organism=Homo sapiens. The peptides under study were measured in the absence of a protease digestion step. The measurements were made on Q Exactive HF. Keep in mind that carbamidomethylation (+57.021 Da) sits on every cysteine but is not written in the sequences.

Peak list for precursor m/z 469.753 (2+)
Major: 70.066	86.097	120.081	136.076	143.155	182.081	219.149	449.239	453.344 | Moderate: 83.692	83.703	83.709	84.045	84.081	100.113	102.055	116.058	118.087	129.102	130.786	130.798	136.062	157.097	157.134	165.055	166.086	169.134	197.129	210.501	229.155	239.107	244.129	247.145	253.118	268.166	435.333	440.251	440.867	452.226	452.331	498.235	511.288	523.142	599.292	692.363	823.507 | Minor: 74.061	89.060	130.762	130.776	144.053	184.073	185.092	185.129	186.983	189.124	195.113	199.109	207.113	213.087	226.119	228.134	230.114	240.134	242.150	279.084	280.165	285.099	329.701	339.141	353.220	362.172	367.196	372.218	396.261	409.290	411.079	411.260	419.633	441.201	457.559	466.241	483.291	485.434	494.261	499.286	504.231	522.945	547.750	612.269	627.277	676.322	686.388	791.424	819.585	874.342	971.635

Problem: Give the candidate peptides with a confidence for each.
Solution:
- FVDKPVAY [99%]

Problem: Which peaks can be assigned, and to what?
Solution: 182.081 y1, 253.118 y2, 449.239 y4, 692.363 y6, 791.424 y7, 247.145 b2, 362.172 b3, 686.388 b6, 219.149 a2, 169.134 int. PV-CO, 197.129 int. PV, 244.129 int. DK, 268.166 int. PVA, 396.261 int. KPVA, 440.251 int. VDKP, 70.066 imm. P, 84.081 imm. K-NH3, 120.081 imm. F, 136.076 imm. Y